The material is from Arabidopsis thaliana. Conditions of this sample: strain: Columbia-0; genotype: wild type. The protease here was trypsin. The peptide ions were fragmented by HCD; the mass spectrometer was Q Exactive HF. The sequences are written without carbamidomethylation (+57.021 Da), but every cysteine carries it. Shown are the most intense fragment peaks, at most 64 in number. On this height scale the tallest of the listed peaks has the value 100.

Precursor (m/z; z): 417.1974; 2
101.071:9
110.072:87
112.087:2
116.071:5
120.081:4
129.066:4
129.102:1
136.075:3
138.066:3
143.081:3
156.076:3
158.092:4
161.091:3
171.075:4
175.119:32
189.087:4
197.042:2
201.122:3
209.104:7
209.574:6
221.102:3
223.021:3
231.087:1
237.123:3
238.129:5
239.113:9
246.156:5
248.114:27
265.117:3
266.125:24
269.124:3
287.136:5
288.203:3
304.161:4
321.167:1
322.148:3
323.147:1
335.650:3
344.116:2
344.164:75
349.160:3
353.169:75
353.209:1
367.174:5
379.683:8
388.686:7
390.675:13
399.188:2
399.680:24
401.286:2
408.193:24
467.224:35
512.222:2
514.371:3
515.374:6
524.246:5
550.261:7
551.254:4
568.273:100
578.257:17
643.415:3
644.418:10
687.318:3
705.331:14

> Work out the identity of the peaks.
y(1) +R 175.119, y(2) +E 304.161, y(3) +Y 467.224, y(4) +T 568.273, y(5) +H 705.331, y(5)^2 353.169, y(6)^2 +A 388.686, b(2) +GA 129.066, b(3) +H 266.125, b(4) +T 367.174, y(1)-17 158.092, y(2)-17 287.136, y(4)-18 550.261, y(5)-18 687.318, y(5)-18^2 344.164, y(6)-18^2 379.683, b(3)-18 248.114, b(4)-18 349.160, b(5)-18 512.222, a(2) 101.071, a(3) 238.129, prec-18^2 408.193, int. AH 209.104, int. HT-18 221.102, int. TY-28 237.123, int. HT 239.113, int. TY 265.117, Imm-H 110.072, Imm-R-17 112.087, Imm-Y 136.075

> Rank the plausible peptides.
- GAHTYER - 99%

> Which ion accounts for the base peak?
m/z: 568.273 | Ion: y(4) | Description: the last 4 residues (TYER), charge 1+

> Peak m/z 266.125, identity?
Peak at m/z 266.125, assigned b(3): the first 3 residues (GAH), charge 1+.

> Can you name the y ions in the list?
y1, y2, y3, y4, y5 and y6.

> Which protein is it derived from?
6-phosphogluconate dehydrogenase, decarboxylating 1, chloroplastic (PGD1, Q9SH69), residues 462 to 468 (shared; other genes: 6).